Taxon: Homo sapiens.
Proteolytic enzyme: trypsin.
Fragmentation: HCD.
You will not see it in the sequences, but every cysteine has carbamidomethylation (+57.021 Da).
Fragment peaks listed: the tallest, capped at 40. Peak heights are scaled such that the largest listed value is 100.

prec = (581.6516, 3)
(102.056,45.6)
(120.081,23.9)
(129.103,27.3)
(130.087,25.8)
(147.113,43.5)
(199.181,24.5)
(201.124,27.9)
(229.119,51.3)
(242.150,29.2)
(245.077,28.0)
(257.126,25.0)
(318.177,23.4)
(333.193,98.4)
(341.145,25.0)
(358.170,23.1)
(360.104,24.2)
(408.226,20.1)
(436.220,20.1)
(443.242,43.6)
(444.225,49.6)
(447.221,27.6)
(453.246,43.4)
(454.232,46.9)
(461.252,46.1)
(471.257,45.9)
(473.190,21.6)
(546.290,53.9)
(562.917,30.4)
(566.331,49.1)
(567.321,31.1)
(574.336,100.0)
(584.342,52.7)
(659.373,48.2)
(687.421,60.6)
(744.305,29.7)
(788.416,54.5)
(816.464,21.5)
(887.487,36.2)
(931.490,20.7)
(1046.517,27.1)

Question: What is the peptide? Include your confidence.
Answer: QQTIILDDELIQWK (0.99)

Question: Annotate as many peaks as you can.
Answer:
102.056	immonium E
129.103	y1-H2O
130.087	y1-NH3
147.113	y1
201.124	internal LD-CO
229.119	internal LD
242.150	internal IQ
245.077	internal DE
257.126	b2
333.193	y2
341.145	b3-NH3
358.170	b3
360.104	internal DDE
443.242	y3-H2O
444.225	y3-NH3
453.246	b4-H2O
454.232	b4-NH3
461.252	y3
471.257	b4
473.190	internal LDDE
566.331	b5-H2O
567.321	b5-NH3
574.336	y4
584.342	b5
687.421	y5
816.464	y6
931.490	y7
1046.517	y8

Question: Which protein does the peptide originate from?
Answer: Signal transducer and activator of transcription 5A (STAT5A, P42229), residues 243 to 256 (not unique: other genes encoding it, 1).